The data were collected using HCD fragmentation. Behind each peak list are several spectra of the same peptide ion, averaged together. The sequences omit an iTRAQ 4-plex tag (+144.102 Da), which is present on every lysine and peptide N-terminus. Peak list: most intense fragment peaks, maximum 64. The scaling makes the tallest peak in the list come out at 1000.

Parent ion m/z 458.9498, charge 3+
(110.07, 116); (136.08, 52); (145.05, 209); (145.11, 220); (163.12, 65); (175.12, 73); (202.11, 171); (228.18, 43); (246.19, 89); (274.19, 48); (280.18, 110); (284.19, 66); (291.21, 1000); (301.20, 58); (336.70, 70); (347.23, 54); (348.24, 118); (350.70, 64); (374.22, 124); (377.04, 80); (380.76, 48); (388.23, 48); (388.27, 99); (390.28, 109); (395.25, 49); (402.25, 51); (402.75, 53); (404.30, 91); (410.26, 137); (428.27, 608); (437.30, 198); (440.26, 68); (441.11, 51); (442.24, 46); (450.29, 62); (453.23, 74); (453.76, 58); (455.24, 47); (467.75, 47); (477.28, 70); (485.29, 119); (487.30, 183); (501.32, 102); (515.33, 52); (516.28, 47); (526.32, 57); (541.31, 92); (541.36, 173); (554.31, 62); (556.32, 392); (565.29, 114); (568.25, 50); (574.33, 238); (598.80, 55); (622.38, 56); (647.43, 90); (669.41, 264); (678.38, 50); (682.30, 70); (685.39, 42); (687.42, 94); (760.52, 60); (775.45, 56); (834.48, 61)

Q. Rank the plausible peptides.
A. TQISLFIHK
ID confidence: 99%

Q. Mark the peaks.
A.
imm(H)	110.07
cleaved tag	145.11
y1-17	274.19
y1	291.21
b2	374.22
y2-18	410.26
y2	428.27
b3	487.30
y7^2	501.32
y3	541.36
b4-18	556.32
b4	574.33
b5-18	669.41
b5	687.42
b6	834.48

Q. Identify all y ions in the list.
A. y1, y2, y3 and y7.

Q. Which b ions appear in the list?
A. b2, b3, b4, b5 and b6.

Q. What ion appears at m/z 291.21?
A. The peak at m/z 291.21 is assigned to y1, which represents the last residue (K), charge 1+.